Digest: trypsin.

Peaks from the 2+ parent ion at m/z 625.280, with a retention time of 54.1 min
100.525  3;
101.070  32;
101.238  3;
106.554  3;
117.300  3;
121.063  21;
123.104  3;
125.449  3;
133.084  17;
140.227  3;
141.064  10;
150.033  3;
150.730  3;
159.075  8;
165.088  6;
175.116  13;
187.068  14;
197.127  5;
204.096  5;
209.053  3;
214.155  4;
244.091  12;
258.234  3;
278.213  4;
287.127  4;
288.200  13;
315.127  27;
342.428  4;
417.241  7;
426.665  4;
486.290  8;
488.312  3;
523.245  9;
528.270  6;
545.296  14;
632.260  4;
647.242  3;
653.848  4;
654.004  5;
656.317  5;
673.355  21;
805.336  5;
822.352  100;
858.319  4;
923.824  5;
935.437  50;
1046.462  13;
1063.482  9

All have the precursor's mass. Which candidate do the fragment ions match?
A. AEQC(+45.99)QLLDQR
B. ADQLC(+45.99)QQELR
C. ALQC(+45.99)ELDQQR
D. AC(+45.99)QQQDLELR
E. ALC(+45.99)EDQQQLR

B, which is ADQLC(+45.99)QQELR. Ion matches (b and y): 1 for A, 10 for B, 1 for C, 3 for D and 2 for E.

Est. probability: 99%
Assignments:
101.070 → immonium Q
159.075 → a2
175.116 → y1
187.068 → b2
244.091 → internal DQ
287.127 → a3
288.200 → y2
315.127 → b3
417.241 → y3
523.245 → y8-H2O²⁺
528.270 → y4-NH3
545.296 → y4
673.355 → y5
805.336 → y6-NH3
822.352 → y6
935.437 → y7
1046.462 → y8-NH3
1063.482 → y8